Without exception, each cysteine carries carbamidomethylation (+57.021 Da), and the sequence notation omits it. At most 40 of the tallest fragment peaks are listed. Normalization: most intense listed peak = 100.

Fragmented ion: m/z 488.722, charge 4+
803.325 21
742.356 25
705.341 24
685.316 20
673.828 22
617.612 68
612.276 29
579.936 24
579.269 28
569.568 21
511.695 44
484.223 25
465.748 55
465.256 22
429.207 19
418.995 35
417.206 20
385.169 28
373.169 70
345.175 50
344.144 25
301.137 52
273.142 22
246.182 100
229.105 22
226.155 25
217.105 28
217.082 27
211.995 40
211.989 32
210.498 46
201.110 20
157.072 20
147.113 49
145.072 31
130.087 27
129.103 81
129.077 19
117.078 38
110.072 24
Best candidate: TDDHHGTEEPKQDTN[Deamidated]VK
Certainty: 80%
Other candidates: TDDHHGTEEPKQ[Deamidated]DTNVK 15%
Same sequence; the site is what is uncertain.
From protein: Zinc finger protein 281 (ZNF281, Q9Y2X9); Taxon: Homo sapiens; Observed mass: 1950.859 Da
Fragment ions (top candidate): imm H 110.07; y_1-H2O 129.10; y_1-NH3 130.09; y_1 147.11; b_2 217.08; y_2 246.18; y_8++ 465.75; precursor-H2O++++ 484.22; b_9++ 511.70; b_15+++ 569.57; y_15+++ 579.27; y_16+++ 617.61; y_12++ 673.83; int. PKQDTN[Deamidated] 685.32; y_6 705.34; y_13++ 742.36

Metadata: The sample originates from Homo sapiens. Sample details: strain: U2OS; material: cells; method: Q Exactive HF; fraction: F0. Digested with trypsin. Which fragmentation method? HCD.